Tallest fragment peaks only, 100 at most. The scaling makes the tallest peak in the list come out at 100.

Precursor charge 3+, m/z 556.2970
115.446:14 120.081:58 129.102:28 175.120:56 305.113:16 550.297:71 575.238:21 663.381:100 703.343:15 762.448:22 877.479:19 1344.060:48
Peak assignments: 663.381 -> y5, 550.297 -> y4, 120.081 -> imm F, 175.120 -> y1, 762.448 -> y6, 877.479 -> y7
Ranked matches:
#1 TTKPSFQDVLEFVR	0.90
Modifications: none; Formula: C76H119N19O23; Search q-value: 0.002; Neutral mass: 1665.869 Da; Peptide ends: one end was not made by the enzyme; Order not fixed by the main ion series: T1-Q7, E11-V13

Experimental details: Cleaved with trypsin. How were the ions fragmented? By HCD.